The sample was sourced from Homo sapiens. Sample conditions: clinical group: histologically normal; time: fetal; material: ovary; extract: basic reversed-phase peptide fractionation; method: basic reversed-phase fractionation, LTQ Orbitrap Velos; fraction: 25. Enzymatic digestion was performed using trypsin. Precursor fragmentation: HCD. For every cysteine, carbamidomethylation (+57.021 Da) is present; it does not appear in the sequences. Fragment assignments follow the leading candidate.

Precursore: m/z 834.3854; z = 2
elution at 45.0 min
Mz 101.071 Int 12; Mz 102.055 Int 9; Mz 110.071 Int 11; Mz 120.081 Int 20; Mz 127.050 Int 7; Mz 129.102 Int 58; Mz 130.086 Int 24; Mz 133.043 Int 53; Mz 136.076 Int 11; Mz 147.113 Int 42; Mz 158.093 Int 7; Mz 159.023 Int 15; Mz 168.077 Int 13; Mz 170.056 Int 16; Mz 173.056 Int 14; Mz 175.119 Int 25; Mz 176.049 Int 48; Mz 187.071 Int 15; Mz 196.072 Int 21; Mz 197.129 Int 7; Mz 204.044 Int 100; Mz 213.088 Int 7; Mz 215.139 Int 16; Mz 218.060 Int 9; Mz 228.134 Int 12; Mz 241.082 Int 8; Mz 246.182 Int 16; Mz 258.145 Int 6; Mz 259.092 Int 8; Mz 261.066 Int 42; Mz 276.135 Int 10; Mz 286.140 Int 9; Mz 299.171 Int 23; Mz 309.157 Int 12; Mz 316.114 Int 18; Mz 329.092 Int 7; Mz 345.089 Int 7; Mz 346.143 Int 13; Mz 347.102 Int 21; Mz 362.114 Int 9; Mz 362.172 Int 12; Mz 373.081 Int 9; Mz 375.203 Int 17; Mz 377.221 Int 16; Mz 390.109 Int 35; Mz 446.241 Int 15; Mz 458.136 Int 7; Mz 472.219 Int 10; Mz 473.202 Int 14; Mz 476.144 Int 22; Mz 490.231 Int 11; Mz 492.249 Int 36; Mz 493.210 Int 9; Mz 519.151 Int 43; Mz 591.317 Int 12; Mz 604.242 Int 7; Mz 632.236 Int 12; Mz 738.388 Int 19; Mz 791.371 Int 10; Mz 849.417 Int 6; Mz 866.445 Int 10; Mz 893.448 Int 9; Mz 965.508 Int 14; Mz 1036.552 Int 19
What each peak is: [(147.113, "y1 +K"), (246.182, "y2 +V"), (377.221, "y3 +M"), (492.249, "y4 +D"), (591.317, "y5 +V"), (738.388, "y6 +F"), (866.445, "y7 +Q"), (965.508, "y8 +V"), (1036.552, "y9 +A"), (204.044, "b1 +(carb)-C"), (261.066, "b2 +G"), (390.109, "b3 +E"), (519.151, "b4 +E"), (632.236, "b5 +I"), (129.102, "y1-H2O"), (130.086, "y1-NH3"), (849.417, "y7-NH3"), (176.049, "a1"), (362.114, "a3"), (604.242, "a5"), (187.071, "int GE"), (228.134, "int VQ"), (241.082, "int EE-H2O"), (259.092, "int EE"), (276.135, "int QF"), (299.171, "int AVQ"), (316.114, "int GEE"), (346.143, "int VDM"), (362.172, "int FVD"), (375.203, "int VQF"), (446.241, "int AVQF"), (490.231, "int QFVD"), (493.210, "int FVDM"), (101.071, "imm. Q"), (102.055, "imm. E"), (120.081, "imm. F"), (133.043, "imm. C(cam)")]
Interpretation: (carb)-CGEEIAVQFVDMVK (prob. 0.99)
Modified residues: carbamylation on the N-terminus
Formula: C71H114N18O24S2
Calculated mass: 1666.7695 Da
Share of listed intensity explained: 72%
Cleavages seen: 13 of 13
Protein: D-3-phosphoglycerate dehydrogenase (PHGDH, O43175)
Position in protein: 295-308